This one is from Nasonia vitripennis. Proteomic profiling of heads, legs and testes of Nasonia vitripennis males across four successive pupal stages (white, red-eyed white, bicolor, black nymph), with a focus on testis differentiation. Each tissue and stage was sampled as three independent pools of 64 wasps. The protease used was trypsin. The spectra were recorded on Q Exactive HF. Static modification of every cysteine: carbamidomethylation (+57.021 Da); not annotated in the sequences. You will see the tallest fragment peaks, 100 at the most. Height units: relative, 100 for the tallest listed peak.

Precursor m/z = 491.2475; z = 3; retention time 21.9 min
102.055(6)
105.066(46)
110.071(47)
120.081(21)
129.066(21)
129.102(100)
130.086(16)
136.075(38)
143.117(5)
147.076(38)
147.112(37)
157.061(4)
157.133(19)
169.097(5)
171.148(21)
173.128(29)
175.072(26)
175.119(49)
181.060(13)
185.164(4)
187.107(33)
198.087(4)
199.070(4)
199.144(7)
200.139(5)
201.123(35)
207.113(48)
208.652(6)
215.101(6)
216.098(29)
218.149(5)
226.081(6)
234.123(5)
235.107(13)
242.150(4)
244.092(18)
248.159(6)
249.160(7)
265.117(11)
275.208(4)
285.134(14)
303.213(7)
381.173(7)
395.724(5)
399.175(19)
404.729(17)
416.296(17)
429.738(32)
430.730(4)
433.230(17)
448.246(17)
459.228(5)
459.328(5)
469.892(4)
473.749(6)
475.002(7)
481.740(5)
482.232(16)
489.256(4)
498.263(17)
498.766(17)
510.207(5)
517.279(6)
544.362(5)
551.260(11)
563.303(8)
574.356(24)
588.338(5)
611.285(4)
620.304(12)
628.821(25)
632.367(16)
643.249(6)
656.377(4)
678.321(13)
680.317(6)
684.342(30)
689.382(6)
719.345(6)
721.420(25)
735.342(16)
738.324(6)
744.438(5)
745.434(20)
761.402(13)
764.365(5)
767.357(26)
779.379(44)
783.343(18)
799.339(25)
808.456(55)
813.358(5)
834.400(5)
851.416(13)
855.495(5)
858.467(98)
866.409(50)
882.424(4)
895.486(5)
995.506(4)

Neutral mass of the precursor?
Multiplying (m/z − 1.00728) by 3 gives a neutral mass of 1470.721 Da.

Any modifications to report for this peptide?
No, none.

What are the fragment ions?
102.06 = imm(E), 110.07 = imm(H), 120.08 = imm(F), 175.12 = y1+, 198.09 = b2-H2O+, 199.07 = b2-NH3+, 200.14 = y3-NH3++, 208.65 = y3++, 216.10 = b2+, 303.21 = y2+, 399.18 = internal NFH, 416.30 = y3+, 429.74 = y7++, 489.26 = y8-H2O++, 498.26 = y8++, 498.77 = y8++ M+1, 620.30 = y10-NH3++, 628.82 = y10++, 632.37 = y5+, 684.34 = y11-NH3++, 858.47 = y7+

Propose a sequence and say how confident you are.
SQNFHPETDLKR (prob. 0.99)